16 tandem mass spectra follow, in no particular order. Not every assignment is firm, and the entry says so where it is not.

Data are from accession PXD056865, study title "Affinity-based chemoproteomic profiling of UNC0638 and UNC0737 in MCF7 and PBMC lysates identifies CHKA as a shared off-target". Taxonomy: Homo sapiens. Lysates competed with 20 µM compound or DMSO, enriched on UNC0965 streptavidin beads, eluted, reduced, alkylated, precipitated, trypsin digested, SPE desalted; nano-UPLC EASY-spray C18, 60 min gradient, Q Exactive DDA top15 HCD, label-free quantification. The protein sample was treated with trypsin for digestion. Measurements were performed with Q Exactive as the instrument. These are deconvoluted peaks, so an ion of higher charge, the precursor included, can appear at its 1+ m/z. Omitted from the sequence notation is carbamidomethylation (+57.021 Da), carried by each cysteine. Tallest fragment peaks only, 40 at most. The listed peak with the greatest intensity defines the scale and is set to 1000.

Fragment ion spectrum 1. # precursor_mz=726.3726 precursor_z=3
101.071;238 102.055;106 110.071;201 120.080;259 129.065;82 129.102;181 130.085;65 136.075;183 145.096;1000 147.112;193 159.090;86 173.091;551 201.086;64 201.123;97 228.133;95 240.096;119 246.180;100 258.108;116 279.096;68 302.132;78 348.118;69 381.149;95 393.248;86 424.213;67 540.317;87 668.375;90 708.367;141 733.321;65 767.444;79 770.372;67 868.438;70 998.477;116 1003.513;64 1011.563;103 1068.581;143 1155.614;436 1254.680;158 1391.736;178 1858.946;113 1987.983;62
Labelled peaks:
101.071	imm(Q)
102.055	imm(E)
110.071	imm(H)
120.080	imm(F)
129.102	y1-H2O
130.085	y1-NH3
145.096	a2
147.112	y1
173.091	b2
201.086	int AE
228.133	int IN
240.096	int EQ-H2O
246.180	y2
258.108	int EQ
302.132	b3
381.149	int NEH
393.248	y3
540.317	y4
668.375	y5
767.444	y6
1011.563	y8
1068.581	y9
1155.614	y10
1254.680	y11
1391.736	y12
1858.946	y16-NH3
1987.983	y17-NH3
Call: TAEQINEHVSGPFVQFFVK
ID confidence: near certain, 99%

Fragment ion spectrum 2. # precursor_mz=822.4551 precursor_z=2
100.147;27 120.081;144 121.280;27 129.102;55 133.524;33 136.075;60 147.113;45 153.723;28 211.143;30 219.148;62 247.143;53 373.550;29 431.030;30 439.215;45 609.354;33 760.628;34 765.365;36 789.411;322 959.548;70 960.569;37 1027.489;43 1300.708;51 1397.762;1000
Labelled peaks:
120.081	imm(F)
129.102	y1-H2O
136.075	imm(Y)
147.113	y1
211.143	int PL
219.148	a2
247.143	b2
439.215	y3
609.354	int PPLTSL
789.411	y7
1300.708	y12
1397.762	y13
Call: VFPPLTSLPGPVYEK
ID confidence: very likely, 90%

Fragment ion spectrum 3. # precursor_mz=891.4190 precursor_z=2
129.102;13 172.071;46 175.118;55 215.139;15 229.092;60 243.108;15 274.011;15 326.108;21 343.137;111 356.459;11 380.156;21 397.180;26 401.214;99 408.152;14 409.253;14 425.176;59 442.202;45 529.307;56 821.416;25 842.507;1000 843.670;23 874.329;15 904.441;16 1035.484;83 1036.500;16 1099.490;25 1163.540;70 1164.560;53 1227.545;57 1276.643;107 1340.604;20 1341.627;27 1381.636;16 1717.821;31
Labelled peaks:
172.071	b2
175.118	y1
229.092	b3
326.108	b4-NH3
343.137	b4
401.214	y3
425.176	b5-NH3
442.202	b5
529.307	y4
821.416	y6
1035.484	y8-CH4SO
1099.490	y8
1163.540	y9-CH4SO
1227.545	y9
Call: NGGNVLQM(+15.99)MYEKPER
ID confidence: toss-up, 50%
Other contenders: NGGNVLQMM(+15.99)YEKPER [toss-up, 45%]

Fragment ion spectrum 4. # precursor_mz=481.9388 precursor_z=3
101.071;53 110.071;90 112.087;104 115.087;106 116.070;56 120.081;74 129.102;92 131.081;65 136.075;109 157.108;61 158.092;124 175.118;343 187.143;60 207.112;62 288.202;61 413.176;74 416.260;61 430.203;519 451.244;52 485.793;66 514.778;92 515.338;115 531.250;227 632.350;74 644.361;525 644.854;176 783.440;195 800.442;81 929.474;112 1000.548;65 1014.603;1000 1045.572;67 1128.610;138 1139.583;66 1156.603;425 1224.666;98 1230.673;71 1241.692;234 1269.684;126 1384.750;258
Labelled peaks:
101.071	imm(Q)
112.087	imm(R-NH3)
157.108	y1-H2O
158.092	b3^2
175.118	y1
288.202	y2
413.176	b4-NH3
416.260	y3
430.203	b4
514.778	b9^2
531.250	b5
783.440	y6-NH3
800.442	b7
929.474	b8
1014.603	y8
1128.610	a10
1139.583	b10-NH3
1156.603	b10
1230.673	y10
1241.692	a11
1269.684	b11
Call: RGTDTLREVQLR
ID confidence: near certain, 99%

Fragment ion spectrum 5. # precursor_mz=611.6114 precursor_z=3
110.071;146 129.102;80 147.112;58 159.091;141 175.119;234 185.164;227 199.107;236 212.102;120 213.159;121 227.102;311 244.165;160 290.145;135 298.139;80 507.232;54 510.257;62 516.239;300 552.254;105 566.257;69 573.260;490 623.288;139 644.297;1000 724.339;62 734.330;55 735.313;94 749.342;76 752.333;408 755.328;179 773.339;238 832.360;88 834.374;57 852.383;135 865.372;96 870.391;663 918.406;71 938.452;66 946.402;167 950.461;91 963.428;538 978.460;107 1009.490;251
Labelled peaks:
110.071	imm(H)
159.091	imm(W)
175.119	y1
199.107	int EP-CO
212.102	int PN
227.102	int EP
290.145	y2
298.139	int AEP
516.239	y4
552.254	b4
566.257	int PNPEAG
573.260	y5
623.288	b5
644.297	y6
724.339	a6
752.333	b6
755.328	y7-H2O
773.339	y7
852.383	y8-H2O
870.391	y8
946.402	b8-NH3
963.428	b8
Call: WDLHAEPNPEAGPEDR
ID confidence: near certain, 99%

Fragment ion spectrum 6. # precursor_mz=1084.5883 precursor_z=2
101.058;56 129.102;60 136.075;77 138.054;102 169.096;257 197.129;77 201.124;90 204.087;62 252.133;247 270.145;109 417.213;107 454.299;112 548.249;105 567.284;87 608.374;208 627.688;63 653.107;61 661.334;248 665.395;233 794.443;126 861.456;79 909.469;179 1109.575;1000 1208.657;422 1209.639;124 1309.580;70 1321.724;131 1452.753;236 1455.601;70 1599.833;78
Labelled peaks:
129.102	y1-H2O
169.096	int PA
197.129	int VP
201.124	b2
252.133	int PGP
270.145	int PAT
417.213	int PATF
454.299	y4
548.249	int PATFM
608.374	y6
661.334	int PATFML
665.395	y7
794.443	y8
909.469	y9
1109.575	y11
1208.657	y12
1321.724	y13
1452.753	y14
1599.833	y15
Call: LSVPATFMLVSLDEGPGPPIK
ID confidence: near certain, 99%

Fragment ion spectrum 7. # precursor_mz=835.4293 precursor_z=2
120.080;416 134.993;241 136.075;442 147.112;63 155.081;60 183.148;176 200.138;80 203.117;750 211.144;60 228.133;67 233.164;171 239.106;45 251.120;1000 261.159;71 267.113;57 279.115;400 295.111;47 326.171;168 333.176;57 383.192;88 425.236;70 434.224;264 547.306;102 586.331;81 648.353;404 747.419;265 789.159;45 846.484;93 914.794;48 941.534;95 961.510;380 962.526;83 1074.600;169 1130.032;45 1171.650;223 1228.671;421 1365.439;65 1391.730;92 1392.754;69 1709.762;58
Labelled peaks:
120.080	imm(F)
136.075	imm(Y)
147.112	y1
155.081	int GP
183.148	int PL-CO
211.144	int PL
251.120	a2
267.113	int MY-CO
279.115	b2
295.111	int MY
326.171	int PLD
333.176	y3
383.192	int GPLD
425.236	int PLDV
434.224	y4
547.306	y5
586.331	y11^2
648.353	y6
747.419	y7
846.484	y8
961.510	y9
1074.600	y10
1171.650	y11
1228.671	y12
1391.730	y13
Call: FMYGPLDVVTLTGEK
ID confidence: near certain, 99%

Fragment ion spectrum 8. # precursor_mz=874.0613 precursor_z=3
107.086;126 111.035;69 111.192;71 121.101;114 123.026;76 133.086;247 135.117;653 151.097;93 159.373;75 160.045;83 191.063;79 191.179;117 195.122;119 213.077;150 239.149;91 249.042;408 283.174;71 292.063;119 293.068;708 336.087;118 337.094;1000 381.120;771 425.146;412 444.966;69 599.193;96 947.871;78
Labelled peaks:
425.146	b3
Call: YCTSEHTEEMLKEKPRSDHDK
ID confidence: toss-up, 60%

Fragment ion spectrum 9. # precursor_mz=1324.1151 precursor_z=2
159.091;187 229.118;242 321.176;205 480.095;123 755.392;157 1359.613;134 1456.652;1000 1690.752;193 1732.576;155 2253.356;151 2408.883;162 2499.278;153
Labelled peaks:
159.091	imm(W)
229.118	b2
321.176	y3
755.392	y7
1359.613	y12
1456.652	y13
1690.752	y15
Call: EVLNDTWVSFPSWSEDSTFVSSK
ID confidence: very likely, 90%

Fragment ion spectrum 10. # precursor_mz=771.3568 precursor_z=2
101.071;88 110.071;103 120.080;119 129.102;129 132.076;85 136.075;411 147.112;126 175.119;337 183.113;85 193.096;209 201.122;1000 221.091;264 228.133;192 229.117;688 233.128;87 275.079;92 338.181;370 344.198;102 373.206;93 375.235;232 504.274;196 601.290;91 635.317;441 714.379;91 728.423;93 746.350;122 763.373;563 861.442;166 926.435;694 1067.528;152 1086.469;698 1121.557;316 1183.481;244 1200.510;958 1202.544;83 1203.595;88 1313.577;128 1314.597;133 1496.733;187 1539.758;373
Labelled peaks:
101.071	imm(Q)
136.075	imm(Y)
175.119	y1
201.122	a2
228.133	int LN
229.117	b2
275.079	int NC
375.235	y3
504.274	y4
635.317	y5
746.350	y6-NH3
763.373	y6
926.435	y7
1086.469	y8
1183.481	y9-NH3
1200.510	y9
1313.577	y10
Call: DLLNCYQMETVR
ID confidence: near certain, 99%

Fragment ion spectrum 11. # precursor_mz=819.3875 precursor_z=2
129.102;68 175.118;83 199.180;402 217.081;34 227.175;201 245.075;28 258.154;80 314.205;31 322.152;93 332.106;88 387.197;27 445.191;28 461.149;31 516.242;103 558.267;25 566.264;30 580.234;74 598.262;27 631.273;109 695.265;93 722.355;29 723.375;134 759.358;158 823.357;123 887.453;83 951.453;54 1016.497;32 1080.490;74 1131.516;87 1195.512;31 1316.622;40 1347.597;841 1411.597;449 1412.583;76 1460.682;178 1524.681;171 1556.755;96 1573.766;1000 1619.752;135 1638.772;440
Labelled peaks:
175.118	y1
199.180	a2
227.175	b2
258.154	y2-CH4SO
314.205	b3
322.152	y2
332.106	int SED
387.197	y3-CH4SO
445.191	int ISED
461.149	int SEDE
516.242	y4-CH4SO
558.267	b5
566.264	y9-CH4SO^2
580.234	y4
598.262	y9^2
695.265	y5
759.358	y6-CH4SO
823.357	y6
887.453	y7-CH4SO
951.453	y7
1016.497	y8-CH4SO
1080.490	y8
1131.516	y9-CH4SO
1195.512	y9
1316.622	b11
1347.597	y11-CH4SO
1411.597	y11
1460.682	y12-CH4SO
1524.681	y12
Call: IISEDEKKDEEM(+15.99)R
ID confidence: near certain, 99%

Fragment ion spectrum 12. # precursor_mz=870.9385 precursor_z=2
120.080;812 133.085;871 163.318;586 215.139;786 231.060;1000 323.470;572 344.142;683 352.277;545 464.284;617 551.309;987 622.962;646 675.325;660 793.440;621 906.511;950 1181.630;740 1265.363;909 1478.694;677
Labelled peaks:
120.080	imm(F)
231.060	b2
344.142	b3
464.284	y4
793.440	y7
Call: DDLESFQLEISGFLK
ID confidence: very likely, 90%

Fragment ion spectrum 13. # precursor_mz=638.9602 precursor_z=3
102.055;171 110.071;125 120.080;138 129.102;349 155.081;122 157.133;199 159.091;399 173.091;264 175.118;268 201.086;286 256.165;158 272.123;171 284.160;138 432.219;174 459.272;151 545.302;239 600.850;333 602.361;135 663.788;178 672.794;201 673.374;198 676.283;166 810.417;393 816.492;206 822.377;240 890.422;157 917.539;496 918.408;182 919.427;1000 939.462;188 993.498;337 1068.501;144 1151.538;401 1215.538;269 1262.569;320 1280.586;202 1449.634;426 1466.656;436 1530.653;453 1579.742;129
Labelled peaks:
102.055	a1
110.071	imm(H)
159.091	imm(W)
173.091	a2
175.118	y1
201.086	b2
256.165	int AAL
272.123	b3
432.219	y3
545.302	y4
663.788	y10-H2O^2
672.794	y10^2
810.417	y6
822.377	y12^2
939.462	y7
1068.501	y8
1151.538	y9-CH4SO
1215.538	y9
1280.586	y10-CH4SO
1466.656	y11-CH4SO
1530.653	y11
1579.742	y12-CH4SO
Call: EAALWEM(+15.99)EEHQLQER
ID confidence: near certain, 99%

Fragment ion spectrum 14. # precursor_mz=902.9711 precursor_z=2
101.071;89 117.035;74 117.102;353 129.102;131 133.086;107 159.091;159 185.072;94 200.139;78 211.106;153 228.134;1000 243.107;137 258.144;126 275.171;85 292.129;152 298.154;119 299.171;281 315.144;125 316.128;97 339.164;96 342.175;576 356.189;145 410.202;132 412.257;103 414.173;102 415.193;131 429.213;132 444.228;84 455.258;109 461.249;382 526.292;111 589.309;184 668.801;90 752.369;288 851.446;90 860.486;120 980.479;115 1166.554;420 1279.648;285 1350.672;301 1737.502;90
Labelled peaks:
101.071	imm(Q)
129.102	y1-H2O
159.091	imm(W)
200.139	a2
211.106	b2-NH3
228.134	b2
243.107	int QN
258.144	y2-NH3
275.171	y2
292.129	int YQ
299.171	int NLA
315.144	int QW
316.128	int WE
342.175	b3
356.189	int QNL
415.193	int WEV
429.213	int LWE
444.228	y3-NH3
455.258	b4
461.249	y3
526.292	b5
589.309	y4
752.369	y5
851.446	y6
980.479	y7
1166.554	y8
1279.648	y9
1350.672	y10
Call: VQNLALWEVYQWQK
ID confidence: near certain, 99%

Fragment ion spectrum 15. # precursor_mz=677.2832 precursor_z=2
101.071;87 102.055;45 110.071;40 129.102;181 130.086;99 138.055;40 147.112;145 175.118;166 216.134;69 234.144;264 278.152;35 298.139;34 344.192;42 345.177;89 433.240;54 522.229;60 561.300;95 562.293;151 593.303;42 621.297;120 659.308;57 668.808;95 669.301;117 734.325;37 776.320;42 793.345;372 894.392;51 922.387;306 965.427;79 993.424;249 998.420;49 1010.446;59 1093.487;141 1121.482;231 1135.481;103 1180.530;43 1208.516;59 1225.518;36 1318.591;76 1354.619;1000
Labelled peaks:
101.071	imm(Q)
102.055	imm(E)
110.071	imm(H)
129.102	y1-H2O
130.086	y1-NH3
147.112	y1
278.152	y2
998.420	y8
1135.481	y9
Call: AM(+15.99)HDYNQAEMK
ID confidence: very likely, 90%

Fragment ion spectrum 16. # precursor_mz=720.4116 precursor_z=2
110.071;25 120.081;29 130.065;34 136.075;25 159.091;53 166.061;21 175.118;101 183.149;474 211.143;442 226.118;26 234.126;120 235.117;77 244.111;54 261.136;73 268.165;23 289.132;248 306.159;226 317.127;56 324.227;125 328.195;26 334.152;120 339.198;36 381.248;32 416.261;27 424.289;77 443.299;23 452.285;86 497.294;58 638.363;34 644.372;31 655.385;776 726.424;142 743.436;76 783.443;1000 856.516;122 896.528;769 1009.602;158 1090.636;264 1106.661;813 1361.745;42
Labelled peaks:
120.081	imm(F)
159.091	imm(W)
175.118	y1
183.149	int PL-CO
211.143	int PL
226.118	int GAP
306.159	a2
324.227	int PLL
328.195	y7^2
334.152	b2
381.248	int PLLG
452.285	int PLLGA
638.363	y7-NH3
655.385	y7
726.424	y8
783.443	y9
896.528	y10
1009.602	y11
1106.661	y12
Call: WFPLLGAPAGAALR
ID confidence: near certain, 99%